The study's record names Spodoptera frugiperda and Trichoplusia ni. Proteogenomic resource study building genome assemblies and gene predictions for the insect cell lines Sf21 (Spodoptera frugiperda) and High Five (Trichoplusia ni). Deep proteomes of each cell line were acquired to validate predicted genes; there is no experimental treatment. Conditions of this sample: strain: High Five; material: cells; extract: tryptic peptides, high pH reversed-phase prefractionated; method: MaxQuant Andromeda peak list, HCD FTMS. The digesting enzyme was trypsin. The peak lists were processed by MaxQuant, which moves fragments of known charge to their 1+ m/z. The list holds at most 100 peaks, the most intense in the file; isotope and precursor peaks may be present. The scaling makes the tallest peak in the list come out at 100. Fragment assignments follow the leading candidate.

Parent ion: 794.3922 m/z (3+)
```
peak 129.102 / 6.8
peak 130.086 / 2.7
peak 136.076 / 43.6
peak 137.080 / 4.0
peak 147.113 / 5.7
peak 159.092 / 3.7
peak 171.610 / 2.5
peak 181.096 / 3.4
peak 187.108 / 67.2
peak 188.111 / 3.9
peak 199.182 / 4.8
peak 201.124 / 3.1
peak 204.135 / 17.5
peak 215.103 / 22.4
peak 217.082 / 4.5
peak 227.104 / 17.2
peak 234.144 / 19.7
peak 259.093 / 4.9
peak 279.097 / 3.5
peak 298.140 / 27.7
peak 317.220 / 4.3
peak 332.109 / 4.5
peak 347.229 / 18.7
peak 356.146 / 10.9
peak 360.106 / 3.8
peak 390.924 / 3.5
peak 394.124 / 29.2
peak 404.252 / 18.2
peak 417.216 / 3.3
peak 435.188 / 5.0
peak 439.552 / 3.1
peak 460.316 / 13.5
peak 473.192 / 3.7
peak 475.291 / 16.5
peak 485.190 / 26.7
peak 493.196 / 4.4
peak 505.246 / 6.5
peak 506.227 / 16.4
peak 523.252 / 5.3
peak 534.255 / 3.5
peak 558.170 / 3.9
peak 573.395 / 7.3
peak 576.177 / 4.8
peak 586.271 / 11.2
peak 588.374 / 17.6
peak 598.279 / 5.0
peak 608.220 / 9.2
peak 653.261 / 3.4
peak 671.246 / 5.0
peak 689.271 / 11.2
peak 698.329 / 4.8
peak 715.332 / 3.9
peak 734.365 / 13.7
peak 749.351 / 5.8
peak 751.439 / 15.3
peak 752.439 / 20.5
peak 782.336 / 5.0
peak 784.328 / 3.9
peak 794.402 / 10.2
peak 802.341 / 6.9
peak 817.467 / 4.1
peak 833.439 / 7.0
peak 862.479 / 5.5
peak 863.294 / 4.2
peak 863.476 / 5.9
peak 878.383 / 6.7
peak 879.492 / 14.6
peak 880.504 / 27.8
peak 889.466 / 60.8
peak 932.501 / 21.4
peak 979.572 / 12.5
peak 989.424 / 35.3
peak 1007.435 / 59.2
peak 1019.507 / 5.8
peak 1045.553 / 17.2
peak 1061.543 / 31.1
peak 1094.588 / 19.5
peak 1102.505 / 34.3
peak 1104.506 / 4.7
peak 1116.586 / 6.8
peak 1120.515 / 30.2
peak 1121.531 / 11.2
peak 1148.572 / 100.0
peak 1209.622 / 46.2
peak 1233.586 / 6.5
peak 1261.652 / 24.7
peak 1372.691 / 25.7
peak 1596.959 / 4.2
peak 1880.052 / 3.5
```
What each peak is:
ion	m/z
y_1 +K	147.113
y_2 +S	234.144
y_3 +L	347.229
y_4 +L	460.316
y_5 +L	573.395
y_7 +ED	817.467
y_8 +D	932.501
y_9 +E	1061.543
y_10 +S	1148.572
y_11 +I	1261.652
b_5	523.252
b_7 +PE	749.351
b_8 +E	878.383
b_9 +E	1007.435
b_10 +L	1120.515
b_11 +I	1233.586
y_1-18	129.102
y_1-17	130.086
b_4-17	435.188
b_5-18	505.246
b_5-17	506.227
b_9-18	989.424
b_10-18	1102.505
internal PEA	298.140
internal SED	332.109
internal PEE	356.146
internal DED	360.106
internal DEDL	473.192
internal PEEE	485.190
Putative IDs:
  QPPEAPEEELISEDEDLLLSK (very strong)
Modified residues: none
Formula: C103H165N23O41
Theoretical neutral mass: 2380.1533 Da
Error: +0.6 ppm
Matched intensity: 43%
Backbone bonds with an ion: 14 of 20
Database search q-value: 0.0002
Observed mass: 2380.155 Da
Order taken from the database: Q1-A5, P6-E7, E15-D16